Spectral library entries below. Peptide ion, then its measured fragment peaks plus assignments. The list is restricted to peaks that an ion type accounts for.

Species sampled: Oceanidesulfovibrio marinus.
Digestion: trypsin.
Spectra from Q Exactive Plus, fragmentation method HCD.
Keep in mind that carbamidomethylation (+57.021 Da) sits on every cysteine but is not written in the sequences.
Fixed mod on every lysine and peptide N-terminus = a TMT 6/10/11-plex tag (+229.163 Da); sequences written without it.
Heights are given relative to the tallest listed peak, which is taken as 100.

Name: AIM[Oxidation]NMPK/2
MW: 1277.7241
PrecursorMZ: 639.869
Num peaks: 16
230.1698 18 intact tag
273.2112 2 a_1
301.2067 8 b_1
376.2751 5 y_1
386.2958 7 a_2
414.2905 6 b_2
473.3278 13 y_2
604.3690 2 y_3
607.8696 100 prec-CH4SO(2+)
611.3686 2 b_4-CH4SO
630.8690 3 prec-H2O(2+)
718.4099 2 y_4
742.4126 2 b_5-CH4SO
801.4479 3 y_5-CH4SO
806.4049 2 b_5
914.5310 2 y_6-CH4SO
Assignment confidence: 99%

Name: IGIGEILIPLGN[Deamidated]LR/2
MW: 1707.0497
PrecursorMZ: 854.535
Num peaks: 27
158.0924 1 y_1-NH3
175.1188 11 y_1
230.1699 13 intact tag
271.1759 2 y_2-NH3
288.2025 100 y_2
315.2587 6 a_1
343.2536 11 b_1
383.1918 2 internal PLGN[Deamidated]
385.2183 2 y_3-H2O
400.2749 6 b_2
403.2289 2 y_3
485.3641 3 a_3
513.3591 7 b_3
570.3809 2 b_4
653.3614 2 y_6-NH3
670.3872 7 y_6
699.4233 7 b_5
783.4722 2 y_7
812.5076 7 b_6
845.5272 1 prec-H2O(2+)
896.5549 2 y_8
925.5914 14 b_7
1009.6395 2 y_9
1038.6750 19 b_8
1195.7043 4 y_11
1365.8102 5 y_13
1420.8601 10 b_12
Assignment confidence: 99%

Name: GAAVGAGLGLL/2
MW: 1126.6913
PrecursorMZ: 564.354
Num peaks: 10
230.1698 40 intact tag
245.1845 15 y_2
287.1914 11 b_1
429.2659 12 b_3
528.3334 18 b_4
585.3563 23 b_5
656.3912 21 b_6
713.4138 100 b_7
826.4983 14 b_8
883.5217 63 b_9
Assignment confidence: 99%